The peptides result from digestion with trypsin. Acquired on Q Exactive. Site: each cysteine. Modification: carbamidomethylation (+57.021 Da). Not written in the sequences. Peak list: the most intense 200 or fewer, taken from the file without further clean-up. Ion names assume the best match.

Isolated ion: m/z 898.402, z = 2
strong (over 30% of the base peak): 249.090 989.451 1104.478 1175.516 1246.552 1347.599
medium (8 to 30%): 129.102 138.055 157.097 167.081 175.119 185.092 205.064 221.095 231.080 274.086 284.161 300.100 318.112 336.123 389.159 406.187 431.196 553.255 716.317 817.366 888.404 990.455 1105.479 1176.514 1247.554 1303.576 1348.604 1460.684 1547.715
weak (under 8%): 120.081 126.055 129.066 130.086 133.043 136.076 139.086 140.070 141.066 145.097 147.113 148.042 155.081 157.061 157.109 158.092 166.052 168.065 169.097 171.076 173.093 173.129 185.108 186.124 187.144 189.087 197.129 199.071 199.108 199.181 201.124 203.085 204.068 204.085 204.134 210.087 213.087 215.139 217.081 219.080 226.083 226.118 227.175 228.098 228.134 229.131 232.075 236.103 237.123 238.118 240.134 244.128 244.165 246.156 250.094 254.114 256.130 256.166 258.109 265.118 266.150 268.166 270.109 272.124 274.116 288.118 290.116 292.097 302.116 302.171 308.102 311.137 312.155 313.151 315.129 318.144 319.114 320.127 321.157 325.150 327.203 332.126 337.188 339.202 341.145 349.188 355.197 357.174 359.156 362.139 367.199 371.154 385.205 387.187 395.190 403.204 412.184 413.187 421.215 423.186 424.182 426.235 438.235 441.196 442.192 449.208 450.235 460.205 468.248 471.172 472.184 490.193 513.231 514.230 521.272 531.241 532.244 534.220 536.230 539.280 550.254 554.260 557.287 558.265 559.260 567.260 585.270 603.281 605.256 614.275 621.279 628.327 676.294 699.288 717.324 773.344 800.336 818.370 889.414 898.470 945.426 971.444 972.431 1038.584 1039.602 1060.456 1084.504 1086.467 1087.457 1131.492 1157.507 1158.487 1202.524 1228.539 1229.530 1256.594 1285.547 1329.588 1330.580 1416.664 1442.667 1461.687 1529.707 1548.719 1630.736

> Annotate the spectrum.
ion	m/z
y1 +R	175.119
y2 +A	246.156
y3 +C	406.187
y4 +F	553.255
y5 +Y	716.317
y6 +T	817.366
y7 +A	888.404
y8 +T	989.451
y9 +D	1104.478
y10 +A	1175.516
y11 +A	1246.552
y12 +T	1347.599
y13 +L	1460.684
y14 +S	1547.715
b2 +M[Oxidation]T	249.090
b3 +S	336.123
b4 +L	449.208
b5 +T	550.254
y1-H2O	157.109
y1-NH3	158.092
y2-NH3	229.131
y3-NH3	389.159
y4-NH3	536.230
y5-NH3	699.288
y6-NH3	800.336
y8-H2O	971.444
y8-NH3	972.431
y9-H2O	1086.467
y9-NH3	1087.457
y10-H2O	1157.507
y10-NH3	1158.487
y11-H2O	1228.539
y12-H2O	1329.588
y13-H2O	1442.667
y14-H2O	1529.707
b2-CH4SO	185.092
b2-H2O	231.080
b3-CH4SO	272.124
b3-H2O	318.112
b4-CH4SO	385.205
b4-H2O	431.196
b5-H2O	532.244
b6-H2O	603.281
b7-CH4SO	628.327
a2	221.095
a4	421.215
int(TA-CO)	145.097
int(TA-H2O)	155.081
int(TS-H2O)	171.076
int(TA)	173.093
int(SL-CO)	173.129
int(LT-CO)	187.144
int(TS)	189.087
int(LT-H2O)	197.129
int(DT-H2O)	199.071
int(SL)	201.124
int(LT)	215.139
int(DT)	217.081
int(TAA-H2O)	226.118
int(CA)	232.075
int(TY-CO)	237.123
int(TAA)	244.128
int(AAD)	258.109
int(TY)	265.118
int(ADT-H2O)	270.109
int(TSL-H2O)	284.161
int(ADT)	288.118
int(TSL)	302.171
int(YF)	311.137
int(TAAD)	359.156
int(TYF)	412.184
int(YFC)	471.172
imm(F)	120.081
imm(C(cam))	133.043
imm(Y)	136.076
b2 isotope	250.094
b3-H2O isotope	319.114
y4 isotope	554.260
y5 isotope	717.324
y6 isotope	818.370
y7 isotope	889.414
y8 isotope	990.455
y9 isotope	1105.479
y10 isotope	1176.514
y11 isotope	1247.554
y12 isotope	1348.604
y13 isotope	1461.687
y14 isotope	1548.719

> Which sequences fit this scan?
M[Oxidation]TSLTAADTATYFCAR
Probability correct: 99%
Other candidates: none in contention

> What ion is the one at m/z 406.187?
m/z 406.187 represents y3, namely the last 3 residues (CAR), charge 1+.